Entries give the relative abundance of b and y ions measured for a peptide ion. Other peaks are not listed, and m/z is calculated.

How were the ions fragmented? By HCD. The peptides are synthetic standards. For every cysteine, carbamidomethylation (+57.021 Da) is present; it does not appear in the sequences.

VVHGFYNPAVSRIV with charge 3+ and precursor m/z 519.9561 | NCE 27
118.09 1 y1
199.14 1 b2
231.17 1 y2
287.19 2 y5^2
336.20 5 b3
352.18 1 b6^2
371.23 57 y7^2
387.27 3 y3
393.22 2 b4
409.20 14 b7^2
428.26 1 y8^2
457.73 19 b8^2
474.30 36 y4
493.25 4 b9^2
540.29 8 b5
573.37 100 y5
644.41 27 y6
664.35 2 b12^2
680.36 1 y12^2
703.36 11 b6
720.89 1 b13^2
741.46 27 y7
817.40 73 b7
985.49 5 b9

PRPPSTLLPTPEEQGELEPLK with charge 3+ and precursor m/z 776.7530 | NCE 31
147.11 12 y1
254.16 14 b2
260.20 4 y2
318.68 4 b6^2
357.25 43 y3
375.22 27 b7^2
431.76 22 b8^2
480.29 11 b9^2
486.29 9 y4
530.81 5 b10^2
535.30 2 b5
599.38 8 y5
634.82 72 y11^2
636.35 22 b6
685.35 6 y12^2
708.38 2 b13^2
728.42 3 y6
733.87 15 y13^2
749.43 64 b7
772.41 2 b14^2
785.44 21 y7
790.41 3 y14^2
862.51 100 b8
986.50 3 b18^2
1038.05 2 y19^2
1042.54 20 y9
1060.61 20 b10
1171.58 9 y10
1268.64 44 y11
1369.68 7 y12
1466.74 22 y13

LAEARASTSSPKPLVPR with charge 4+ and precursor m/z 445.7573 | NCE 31
175.12 4 y1
185.13 12 b2
272.17 5 y2
291.19 17 y5^2
371.24 6 y3
403.77 4 y7^2
447.28 2 y8^2
484.32 8 y4
489.62 16 y14^3
532.63 55 y15^3
556.31 100 y16^3
581.38 85 y5
620.36 2 y12^2
709.47 3 y6
806.52 4 y7
974.49 2 b10

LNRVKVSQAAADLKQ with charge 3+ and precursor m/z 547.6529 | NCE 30
147.08 26 y1
228.13 2 b2
275.17 11 y2
306.20 2 b5^2
355.74 7 b6^2
384.24 5 b3
388.26 18 y3
399.25 4 b7^2
463.28 6 b8^2
483.30 8 b4
498.80 10 b9^2
503.28 3 y4
534.32 9 b10^2
569.84 7 b11^2
574.32 7 y5
611.40 8 b5
627.35 100 b12^2
645.36 9 y6
683.89 28 b13^2
710.47 11 b6
716.39 10 y7
747.94 12 b14^2
797.50 3 b7
844.45 2 y8
925.56 2 b8
931.48 2 y9
1253.70 5 b12
1366.78 3 b13

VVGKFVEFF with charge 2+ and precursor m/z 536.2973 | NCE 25
166.09 53 y1
199.14 38 b2
256.17 1 b3
313.15 33 y2
380.22 4 b7^2
384.26 2 b4
442.20 2 y3
453.76 4 b8^2
486.76 2 y8^2
531.33 5 b5
541.27 1 y4
630.40 10 b6
688.33 2 y5
759.44 47 b7
816.43 2 y6
873.45 100 y7
906.51 38 b8
972.52 18 y8

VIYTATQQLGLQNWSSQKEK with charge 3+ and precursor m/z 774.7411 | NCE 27
147.11 1 y1
213.16 40 b2
276.16 2 y2
376.22 6 b3
404.25 2 y3
446.73 1 y7^2
477.27 3 b4
503.75 1 y8^2
532.31 1 y4
548.31 1 b5
567.78 1 y9^2
619.34 2 y5
624.32 1 y10^2
649.36 1 b6
652.83 5 y11^2
706.37 5 y6
709.38 4 y12^2
773.40 5 y13^2
777.41 1 b7
837.43 6 y14^2
887.96 26 y15^2
892.45 3 y7
905.47 1 b8
923.48 32 y16^2
974.00 40 y17^2
1006.50 5 y8
1018.56 1 b9
1055.53 100 y18^2
1088.56 1 b19^2
1112.07 5 y19^2
1134.55 4 y9
1247.64 1 y10
1304.66 8 y11
1417.74 3 y12
1545.80 1 y13
1673.86 1 y14

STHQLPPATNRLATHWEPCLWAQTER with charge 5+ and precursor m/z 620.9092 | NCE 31
175.12 16 y1
189.09 1 b2
267.14 4 y4^2
302.66 2 y5^2
304.16 7 y2
326.15 13 b3
332.67 4 b6^2
395.70 4 y6^2
405.21 34 y3
454.20 24 b4
496.94 2 b14^3
524.26 1 b10^2
533.27 59 y4
538.25 1 y12^3
542.62 4 b15^3
567.29 35 b5
580.78 3 y9^2
602.32 2 b11^2
604.30 100 y5
604.65 4 b16^3
647.66 27 b17^3
680.01 8 b18^3
694.38 2 b13^2
733.36 35 b19^3
744.90 8 b14^2
761.39 2 b7
771.05 11 b20^3
790.38 29 y6
813.07 3 y20^3
813.43 11 b15^2
845.42 3 y21^3
903.47 3 y7
906.47 4 b16^2
970.99 17 b17^2
971.48 20 y24^3
1099.53 2 b19^2
1160.55 4 y9

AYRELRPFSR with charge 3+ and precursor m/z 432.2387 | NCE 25
175.12 4 y1
235.11 1 b2
253.64 5 y4^2
262.15 1 y2
317.17 1 b5^2
331.69 1 y5^2
388.23 100 y6^2
391.21 4 b3
395.22 25 b6^2
409.22 2 y3
443.75 2 b7^2
452.75 6 y7^2
506.27 30 y4
517.28 2 b8^2
520.25 39 b4
530.80 1 y8^2
560.80 7 b9^2
633.34 2 b5

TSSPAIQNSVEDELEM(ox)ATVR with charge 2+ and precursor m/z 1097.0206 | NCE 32
175.12 48 y1
373.17 25 b4
375.24 30 y3
444.21 39 b5
446.27 37 y4
593.31 50 y5
722.35 39 y6
835.43 30 y7
959.46 54 y17^2
964.48 24 y8
1079.50 54 y9
1208.55 100 y10
1307.61 63 y11
1394.65 80 y12
1508.69 77 y13
1636.75 82 y14

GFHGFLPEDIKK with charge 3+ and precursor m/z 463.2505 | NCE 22
147.11 8 y1
194.65 3 y3^2
205.10 5 b2
252.16 4 y4^2
273.63 1 b5^2
275.21 3 y2
330.17 14 b6^2
342.16 6 b3
365.21 100 y6^2
378.70 17 b7^2
388.29 6 y3
399.18 2 b4
421.75 4 y7^2
443.22 5 b8^2
495.29 1 y8^2
500.73 2 b9^2
503.32 19 y4
523.80 13 y9^2
546.25 13 b5
592.33 20 y10^2
621.32 3 b11^2
632.36 18 y5
659.33 51 b6
729.41 56 y6
885.43 1 b8
1000.45 2 b9
1113.54 1 b10

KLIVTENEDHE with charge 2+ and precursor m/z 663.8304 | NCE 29
148.06 2 y1
242.19 35 b2
285.12 45 y2
355.27 49 b3
400.15 23 y3
437.16 1 y7^2
454.34 34 b4
486.70 1 y8^2
529.19 9 y4
543.24 2 y9^2
555.39 6 b5
590.30 23 b10^2
643.23 24 y5
684.43 5 b6
772.27 23 y6
798.47 2 b7
873.32 92 y7
927.51 5 b8
972.39 99 y8
1042.54 24 b9
1085.47 100 y9
1198.56 38 y10

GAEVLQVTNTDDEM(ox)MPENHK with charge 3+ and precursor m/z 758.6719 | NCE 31
129.07 56 b2
147.11 23 y1
258.11 100 b3
284.17 8 y2
357.18 51 b4
398.21 10 y3
470.26 16 b5
527.26 7 y4
598.32 5 b6
624.31 78 y5
681.77 9 y11^2
738.79 16 y12^2
755.35 18 y6
789.31 39 y13^2
838.85 26 y14^2
902.39 13 y7
902.88 13 y15^2
959.42 19 y16^2
1031.43 11 y8
1362.53 9 y11
1476.57 9 y12
1577.62 8 y13

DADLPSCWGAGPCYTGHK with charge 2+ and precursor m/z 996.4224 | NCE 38
147.11 2 y1
187.07 52 b2
284.17 10 y2
302.10 100 b3
341.19 15 y3
415.18 2 b4
442.24 17 y4
605.30 11 y5
765.33 3 y6
789.33 5 y14^2
862.39 21 y7
919.41 41 y8
990.45 16 y9
1047.47 40 y10
1233.55 15 y11
1393.58 5 y12
1480.61 2 y13
1577.66 7 y14